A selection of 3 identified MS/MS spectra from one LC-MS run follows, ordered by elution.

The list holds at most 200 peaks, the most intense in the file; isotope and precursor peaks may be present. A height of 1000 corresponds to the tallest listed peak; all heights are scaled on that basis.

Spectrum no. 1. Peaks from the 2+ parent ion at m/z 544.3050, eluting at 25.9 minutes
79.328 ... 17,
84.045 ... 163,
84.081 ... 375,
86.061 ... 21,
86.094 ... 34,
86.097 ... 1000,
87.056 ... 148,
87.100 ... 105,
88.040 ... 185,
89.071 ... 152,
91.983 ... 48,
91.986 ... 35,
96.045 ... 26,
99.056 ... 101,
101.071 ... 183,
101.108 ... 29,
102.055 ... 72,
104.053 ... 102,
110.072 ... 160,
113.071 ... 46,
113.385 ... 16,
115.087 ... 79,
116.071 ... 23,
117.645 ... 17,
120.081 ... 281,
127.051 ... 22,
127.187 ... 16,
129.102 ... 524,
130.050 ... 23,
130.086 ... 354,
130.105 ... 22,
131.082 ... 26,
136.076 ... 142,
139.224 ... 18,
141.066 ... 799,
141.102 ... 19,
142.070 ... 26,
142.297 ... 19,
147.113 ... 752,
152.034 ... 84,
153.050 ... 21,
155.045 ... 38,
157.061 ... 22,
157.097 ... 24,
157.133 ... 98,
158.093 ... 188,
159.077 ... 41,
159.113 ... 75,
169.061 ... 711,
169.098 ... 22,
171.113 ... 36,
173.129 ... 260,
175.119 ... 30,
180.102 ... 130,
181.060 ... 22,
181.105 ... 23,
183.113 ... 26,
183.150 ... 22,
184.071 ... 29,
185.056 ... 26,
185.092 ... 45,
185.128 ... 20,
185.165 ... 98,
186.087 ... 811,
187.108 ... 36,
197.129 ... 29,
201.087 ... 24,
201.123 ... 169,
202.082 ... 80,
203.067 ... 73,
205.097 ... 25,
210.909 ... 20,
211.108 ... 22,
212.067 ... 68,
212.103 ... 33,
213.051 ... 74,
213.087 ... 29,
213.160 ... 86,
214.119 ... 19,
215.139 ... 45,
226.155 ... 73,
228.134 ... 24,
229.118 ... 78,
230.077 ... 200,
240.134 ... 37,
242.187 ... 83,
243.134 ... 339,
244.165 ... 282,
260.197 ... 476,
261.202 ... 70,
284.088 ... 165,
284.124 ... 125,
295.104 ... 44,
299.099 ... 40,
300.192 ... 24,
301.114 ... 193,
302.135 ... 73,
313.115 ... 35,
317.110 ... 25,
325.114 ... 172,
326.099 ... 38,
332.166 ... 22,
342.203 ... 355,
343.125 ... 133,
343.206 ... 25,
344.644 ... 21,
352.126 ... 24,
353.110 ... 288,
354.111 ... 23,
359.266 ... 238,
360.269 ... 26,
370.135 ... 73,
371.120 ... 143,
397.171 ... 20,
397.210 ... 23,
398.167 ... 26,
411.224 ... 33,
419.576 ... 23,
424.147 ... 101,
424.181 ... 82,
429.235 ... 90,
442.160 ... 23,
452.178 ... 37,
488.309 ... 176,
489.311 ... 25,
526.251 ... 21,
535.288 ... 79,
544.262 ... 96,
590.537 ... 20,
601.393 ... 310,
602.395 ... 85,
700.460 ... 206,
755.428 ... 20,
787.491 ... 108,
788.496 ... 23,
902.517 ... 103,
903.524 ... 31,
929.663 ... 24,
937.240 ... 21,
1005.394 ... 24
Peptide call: ANDSVLEVLK, probability 0.99
Precursor error: +3.1 ppm
Protein: Isoleucine--tRNA ligase (ileS, A0AAW4AUH7)
Organism: Vibrio anguillarum
Stretches of unproven order: A1-N2
Assigned peaks: [(84.05, "immonium E-H2O"), (84.08, "immonium K-NH3"), (86.10, "immonium L/I"), (87.06, "immonium N"), (87.10, "immonium L/I 13C"), (88.04, "immonium D"), (101.11, "immonium K"), (102.06, "immonium E"), (129.10, "y1-H2O+"), (130.09, "y1-NH3+"), (130.11, "y1-H2O+ 13C"), (147.11, "y1+"), (158.09, "a2+"), (159.11, "internal SV-CO"), (169.06, "b2-NH3+"), (169.10, "internal SV-H2O"), (185.06, "internal DS-H2O"), (185.17, "internal VL-CO"), (186.09, "b2+"), (187.11, "internal SV"), (201.12, "internal EV-CO"), (202.08, "internal ND-CO"), (203.07, "internal DS"), (211.11, "internal EV-H2O"), (213.16, "internal VL"), (215.14, "internal LE-CO"), (229.12, "internal EV"), (230.08, "internal ND"), (242.19, "y2-H2O+"), (243.13, "internal LE"), (260.20, "y2+"), (261.20, "y2+ 13C"), (284.09, "b3-NH3+"), (284.12, "internal DSV-H2O"), (299.10, "internal NDS-H2O"), (300.19, "internal SVL"), (301.11, "b3+"), (302.14, "internal DSV"), (317.11, "internal NDS"), (342.20, "internal VLE"), (343.21, "internal VLE 13C"), (359.27, "y3+"), (360.27, "y3+ 13C"), (370.14, "b4-H2O+"), (371.12, "b4-NH3+"), (429.24, "internal SVLE"), (488.31, "y4+"), (489.31, "y4+ 13C"), (601.39, "y5+"), (602.40, "y5+ 13C"), (700.46, "y6+"), (787.49, "y7+"), (788.50, "y7+ 13C"), (902.52, "y8+"), (903.52, "y8+ 13C")]

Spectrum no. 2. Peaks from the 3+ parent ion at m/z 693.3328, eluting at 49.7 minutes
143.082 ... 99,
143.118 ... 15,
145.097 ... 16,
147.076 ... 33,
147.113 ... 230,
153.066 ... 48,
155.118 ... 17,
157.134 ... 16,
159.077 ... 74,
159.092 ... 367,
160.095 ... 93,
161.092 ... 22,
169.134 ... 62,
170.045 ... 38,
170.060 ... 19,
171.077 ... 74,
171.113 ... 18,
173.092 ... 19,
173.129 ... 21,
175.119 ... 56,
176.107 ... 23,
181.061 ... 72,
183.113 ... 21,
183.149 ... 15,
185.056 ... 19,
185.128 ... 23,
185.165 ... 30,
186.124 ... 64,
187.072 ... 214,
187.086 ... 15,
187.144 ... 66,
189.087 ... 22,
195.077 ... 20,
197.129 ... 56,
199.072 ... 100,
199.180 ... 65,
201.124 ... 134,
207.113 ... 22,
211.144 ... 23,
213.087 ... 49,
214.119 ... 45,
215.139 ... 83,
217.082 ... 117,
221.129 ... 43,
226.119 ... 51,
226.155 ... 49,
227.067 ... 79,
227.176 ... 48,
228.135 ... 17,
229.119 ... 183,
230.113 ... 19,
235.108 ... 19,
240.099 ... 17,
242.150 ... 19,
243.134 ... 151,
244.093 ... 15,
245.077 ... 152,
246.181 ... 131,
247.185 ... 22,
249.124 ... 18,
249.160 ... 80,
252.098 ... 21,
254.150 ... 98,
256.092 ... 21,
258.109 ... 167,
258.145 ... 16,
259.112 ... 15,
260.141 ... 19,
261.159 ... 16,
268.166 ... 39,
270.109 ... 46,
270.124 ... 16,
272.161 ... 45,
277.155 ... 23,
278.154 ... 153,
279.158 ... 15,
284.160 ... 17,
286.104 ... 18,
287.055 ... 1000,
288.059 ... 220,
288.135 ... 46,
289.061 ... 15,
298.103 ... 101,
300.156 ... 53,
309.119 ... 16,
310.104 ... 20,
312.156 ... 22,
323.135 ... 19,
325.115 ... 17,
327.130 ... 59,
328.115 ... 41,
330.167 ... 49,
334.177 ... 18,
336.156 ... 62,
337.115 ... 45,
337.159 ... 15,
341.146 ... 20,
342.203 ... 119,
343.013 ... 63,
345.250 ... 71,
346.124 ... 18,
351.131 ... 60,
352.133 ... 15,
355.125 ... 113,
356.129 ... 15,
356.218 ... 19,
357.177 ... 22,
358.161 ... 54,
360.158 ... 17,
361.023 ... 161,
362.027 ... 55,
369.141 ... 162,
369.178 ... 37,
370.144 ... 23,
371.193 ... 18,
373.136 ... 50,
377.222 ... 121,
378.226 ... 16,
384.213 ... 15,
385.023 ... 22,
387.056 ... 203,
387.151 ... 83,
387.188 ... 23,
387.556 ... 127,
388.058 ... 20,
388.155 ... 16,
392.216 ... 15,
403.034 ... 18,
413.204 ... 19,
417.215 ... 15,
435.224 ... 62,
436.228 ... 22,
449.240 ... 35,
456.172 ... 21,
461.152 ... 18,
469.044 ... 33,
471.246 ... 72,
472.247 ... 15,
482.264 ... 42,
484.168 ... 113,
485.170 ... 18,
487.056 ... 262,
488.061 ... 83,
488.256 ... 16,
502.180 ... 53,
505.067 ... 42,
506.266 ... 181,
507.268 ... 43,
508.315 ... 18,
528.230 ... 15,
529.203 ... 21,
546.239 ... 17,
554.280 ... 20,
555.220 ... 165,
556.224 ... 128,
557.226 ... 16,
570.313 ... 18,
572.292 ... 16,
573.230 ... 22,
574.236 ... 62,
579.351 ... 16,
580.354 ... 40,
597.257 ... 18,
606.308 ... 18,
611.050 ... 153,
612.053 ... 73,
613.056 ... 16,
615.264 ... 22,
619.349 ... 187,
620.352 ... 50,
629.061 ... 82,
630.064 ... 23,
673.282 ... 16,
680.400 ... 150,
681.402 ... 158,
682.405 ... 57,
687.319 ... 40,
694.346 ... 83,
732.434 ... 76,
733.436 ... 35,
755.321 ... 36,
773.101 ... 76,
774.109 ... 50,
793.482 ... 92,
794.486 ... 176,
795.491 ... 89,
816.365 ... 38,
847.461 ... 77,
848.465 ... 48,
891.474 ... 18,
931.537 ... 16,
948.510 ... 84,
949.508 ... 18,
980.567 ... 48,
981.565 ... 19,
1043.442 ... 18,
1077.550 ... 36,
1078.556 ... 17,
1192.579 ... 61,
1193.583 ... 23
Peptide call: EDAGELGTLDETDIIEVMK, probability 0.99
Precursor error: -0.3 ppm
Protein: DNA-directed RNA polymerase subunit beta (rpoB, A0A1Q1L9C9)
Organism: Vibrio anguillarum
Stretches of unproven order: E1-D2, A3-G4, G7-L9
Assigned peaks: [(147.11, "y1+"), (217.08, "a2+"), (227.07, "b2-H2O+"), (240.10, "internal AGE-H2O"), (244.09, "internal DAG"), (245.08, "b2+"), (254.15, "internal LGT-H2O"), (258.11, "internal AGE"), (259.11, "internal AGE 13C"), (260.14, "y2-H2O+"), (272.16, "internal LGT"), (278.15, "y2+"), (279.16, "y2+ 13C"), (298.10, "b3-H2O+"), (300.16, "internal GEL"), (312.16, "internal TLD-H2O"), (328.12, "internal DET-H2O"), (330.17, "internal TLD"), (342.20, "internal DII"), (346.12, "internal DET"), (355.13, "b4-H2O+"), (356.13, "b4-H2O+ 13C"), (356.22, "internal IIE"), (357.18, "internal GELG"), (358.16, "internal LDE"), (360.16, "internal EVM"), (371.19, "internal AGEL"), (373.14, "b4+"), (377.22, "y3+"), (378.23, "y3+ 13C"), (387.19, "internal GTLD"), (461.15, "internal DETD"), (471.25, "internal DIIE"), (472.25, "internal DIIE 13C"), (484.17, "b5-H2O+"), (485.17, "b5-H2O+ 13C"), (488.26, "y4-H2O+"), (502.18, "b5+"), (506.27, "y4+"), (507.27, "y4+ 13C"), (597.26, "b6-H2O+"), (615.26, "b6+"), (619.35, "y5+"), (620.35, "y5+ 13C"), (732.43, "y6+"), (733.44, "y6+ 13C"), (755.32, "b8-H2O+"), (847.46, "y7+"), (848.47, "y7+ 13C"), (948.51, "y8+"), (949.51, "y8+ 13C"), (1077.55, "y9+"), (1078.56, "y9+ 13C"), (1192.58, "y10+"), (1193.58, "y10+ 13C")]

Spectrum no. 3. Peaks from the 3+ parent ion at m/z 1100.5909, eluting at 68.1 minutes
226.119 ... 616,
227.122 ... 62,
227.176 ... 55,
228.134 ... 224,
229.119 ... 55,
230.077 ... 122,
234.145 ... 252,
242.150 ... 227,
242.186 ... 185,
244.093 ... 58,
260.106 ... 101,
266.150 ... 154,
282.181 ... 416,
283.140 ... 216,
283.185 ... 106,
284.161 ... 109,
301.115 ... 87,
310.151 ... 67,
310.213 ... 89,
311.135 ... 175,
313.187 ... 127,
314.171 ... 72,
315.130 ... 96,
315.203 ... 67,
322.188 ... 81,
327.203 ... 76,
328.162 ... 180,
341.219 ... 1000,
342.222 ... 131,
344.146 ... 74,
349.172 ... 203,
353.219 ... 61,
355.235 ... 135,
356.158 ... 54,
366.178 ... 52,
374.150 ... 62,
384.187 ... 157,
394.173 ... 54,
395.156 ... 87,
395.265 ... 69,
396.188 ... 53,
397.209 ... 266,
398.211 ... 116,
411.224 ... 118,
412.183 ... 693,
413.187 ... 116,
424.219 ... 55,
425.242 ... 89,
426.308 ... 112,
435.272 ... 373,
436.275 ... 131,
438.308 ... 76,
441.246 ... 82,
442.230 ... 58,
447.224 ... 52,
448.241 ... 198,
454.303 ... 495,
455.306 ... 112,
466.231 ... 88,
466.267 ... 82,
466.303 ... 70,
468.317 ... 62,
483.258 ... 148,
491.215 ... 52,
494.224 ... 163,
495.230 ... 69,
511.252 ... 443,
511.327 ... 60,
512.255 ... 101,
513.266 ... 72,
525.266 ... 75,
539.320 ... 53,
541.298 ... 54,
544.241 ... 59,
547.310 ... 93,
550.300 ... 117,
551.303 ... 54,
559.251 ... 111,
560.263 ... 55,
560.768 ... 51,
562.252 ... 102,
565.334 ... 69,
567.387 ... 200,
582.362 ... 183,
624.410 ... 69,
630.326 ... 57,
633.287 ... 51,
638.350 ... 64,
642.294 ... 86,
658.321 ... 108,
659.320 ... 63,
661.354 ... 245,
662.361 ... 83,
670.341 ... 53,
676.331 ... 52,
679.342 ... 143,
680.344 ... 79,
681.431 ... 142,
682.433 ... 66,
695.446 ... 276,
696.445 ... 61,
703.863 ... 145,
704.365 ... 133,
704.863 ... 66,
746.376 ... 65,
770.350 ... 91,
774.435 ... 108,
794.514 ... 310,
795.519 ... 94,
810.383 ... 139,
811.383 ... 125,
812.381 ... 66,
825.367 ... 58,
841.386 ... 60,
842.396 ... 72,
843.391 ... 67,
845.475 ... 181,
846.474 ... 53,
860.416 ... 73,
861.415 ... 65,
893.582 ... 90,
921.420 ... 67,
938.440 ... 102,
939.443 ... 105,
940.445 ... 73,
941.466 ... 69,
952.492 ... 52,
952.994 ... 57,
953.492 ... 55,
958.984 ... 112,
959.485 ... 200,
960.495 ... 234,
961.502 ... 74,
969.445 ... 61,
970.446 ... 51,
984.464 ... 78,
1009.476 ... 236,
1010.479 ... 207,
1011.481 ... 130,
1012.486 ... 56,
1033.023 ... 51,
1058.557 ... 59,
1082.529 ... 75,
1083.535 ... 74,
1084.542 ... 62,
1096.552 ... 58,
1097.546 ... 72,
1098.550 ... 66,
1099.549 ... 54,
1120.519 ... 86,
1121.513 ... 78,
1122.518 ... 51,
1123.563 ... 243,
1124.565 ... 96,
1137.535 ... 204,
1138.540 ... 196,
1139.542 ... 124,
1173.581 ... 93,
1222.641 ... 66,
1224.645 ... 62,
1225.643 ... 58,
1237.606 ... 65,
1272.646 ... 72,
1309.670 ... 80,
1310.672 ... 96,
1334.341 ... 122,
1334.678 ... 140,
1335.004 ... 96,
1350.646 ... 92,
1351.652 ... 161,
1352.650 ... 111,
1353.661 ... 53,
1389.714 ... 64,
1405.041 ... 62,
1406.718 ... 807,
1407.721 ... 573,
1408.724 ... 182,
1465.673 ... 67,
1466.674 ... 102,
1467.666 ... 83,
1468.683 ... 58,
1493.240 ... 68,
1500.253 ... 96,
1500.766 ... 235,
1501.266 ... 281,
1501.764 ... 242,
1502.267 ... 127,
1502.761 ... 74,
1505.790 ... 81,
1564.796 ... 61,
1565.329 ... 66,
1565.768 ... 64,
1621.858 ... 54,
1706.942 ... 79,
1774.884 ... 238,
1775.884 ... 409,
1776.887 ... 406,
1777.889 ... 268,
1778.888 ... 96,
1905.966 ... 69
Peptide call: IVQIIGAVVDVEFPQGEVPSVYDALNVVDSK, probability 0.99
Precursor error: +5.2 ppm
Protein: ATP synthase subunit beta (atpD, A0A191W7F8)
Organism: Vibrio anguillarum
Stretches of unproven order: I1-Q3, D10-F13, P14-E17, S30-K31
Assigned peaks: [(228.13, "internal GAV"), (234.15, "y2+"), (242.15, "internal IGA"), (266.15, "internal VPS-H2O"), (283.14, "internal PQG"), (284.16, "internal VPS"), (313.19, "internal NVV"), (314.17, "internal VVD"), (315.13, "internal QGE"), (327.20, "internal LNV"), (341.22, "b3+"), (342.22, "b3+ 13C"), (344.15, "internal DVE"), (349.17, "y3+"), (355.24, "internal QII"), (412.18, "internal PQGE"), (413.19, "internal PQGE 13C"), (426.31, "a4+"), (447.22, "internal PSVY"), (448.24, "y4+"), (454.30, "b4+"), (455.31, "b4+ 13C"), (491.22, "internal DVEF"), (511.25, "internal PQGEV"), (512.26, "internal PQGEV 13C"), (547.31, "y5+"), (562.25, "internal PSVYD"), (567.39, "b5+"), (624.41, "b6+"), (633.29, "internal PSVYDA"), (661.35, "y6+"), (662.36, "y6+ 13C"), (695.45, "b7+"), (696.45, "b7+ 13C"), (703.86, "y13++"), (704.37, "y13++ 13C"), (704.86, "y13++ 13C2"), (774.44, "y7+"), (794.51, "b8+"), (795.52, "b8+ 13C"), (845.48, "y8+"), (846.47, "y8+ 13C"), (893.58, "b9+"), (958.98, "y18++"), (959.49, "y18++ 13C"), (960.50, "y9+"), (961.50, "y9+ 13C"), (1123.56, "y10+"), (1124.57, "y10+ 13C"), (1222.64, "y11+"), (1309.67, "y12+"), (1310.67, "y12+ 13C"), (1406.72, "y13+"), (1407.72, "y13+ 13C"), (1408.72, "y13+ 13C2"), (1505.79, "y14+")]

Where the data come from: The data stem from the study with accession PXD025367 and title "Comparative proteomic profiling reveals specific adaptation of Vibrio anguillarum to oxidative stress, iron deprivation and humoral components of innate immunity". Species: Vibrio anguillarum. The study examines how the fish pathogen Vibrio anguillarum adapts its proteome to conditions mimicking vibriosis: growth phase, oxidative stress, iron limitation and exposure to salmon serum (complement). Cell pellets and secretomes were profiled by label-free proteomics. The enzyme used for digestion was trypsin. Spectra were acquired by HCD fragmentation; the instrument was Q Exactive.